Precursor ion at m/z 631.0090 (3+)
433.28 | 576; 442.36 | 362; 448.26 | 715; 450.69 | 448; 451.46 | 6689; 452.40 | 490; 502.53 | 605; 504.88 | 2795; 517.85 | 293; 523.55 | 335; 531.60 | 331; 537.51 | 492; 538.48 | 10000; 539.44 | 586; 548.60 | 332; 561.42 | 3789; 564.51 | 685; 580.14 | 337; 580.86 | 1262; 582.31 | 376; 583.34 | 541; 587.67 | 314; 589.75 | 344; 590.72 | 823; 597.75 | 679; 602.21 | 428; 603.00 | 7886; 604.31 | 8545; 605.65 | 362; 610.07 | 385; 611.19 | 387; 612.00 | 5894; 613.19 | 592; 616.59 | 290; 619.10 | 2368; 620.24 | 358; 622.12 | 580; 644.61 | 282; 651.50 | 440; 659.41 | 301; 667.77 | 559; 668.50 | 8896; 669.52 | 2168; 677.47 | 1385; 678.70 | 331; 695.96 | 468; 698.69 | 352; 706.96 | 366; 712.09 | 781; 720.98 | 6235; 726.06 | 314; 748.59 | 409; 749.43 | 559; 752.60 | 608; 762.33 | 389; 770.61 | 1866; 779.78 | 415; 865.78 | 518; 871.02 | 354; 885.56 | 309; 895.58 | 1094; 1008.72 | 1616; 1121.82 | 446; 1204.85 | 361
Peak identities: y1 451.46; y2 538.48; y3 669.52; y4 770.61; y5++ 442.36; b5 895.58; b6 1008.72; b6++ 504.88; b7 1121.82; b7++ 561.42; b8++ 612.00; b10++ 720.98; y3-H2O 651.50; y4-H2O 752.60; b8-H2O++ 603.00; b9-H2O++ 668.50; b3-H2O or b9++ 677.47; y1 isotope 452.40; y2 isotope 539.44
What it could be:
1. (tmtpro)-GW(diox)DEALLTMSK(tmtpro) (0.80)

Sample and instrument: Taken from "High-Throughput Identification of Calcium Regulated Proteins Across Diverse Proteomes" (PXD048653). Material from Homo sapiens was analysed. Conditions of this sample: strain: HEK293T; material: cell lysate, soluble fraction after heating; treatment: thermal gradient 42-62 °C (PISA). The proteins underwent trypsin digestion. Acquisition details: instrument Orbitrap Eclipse, fragmentation CID. The fragment scans are low resolution (about ±0.5 m/z).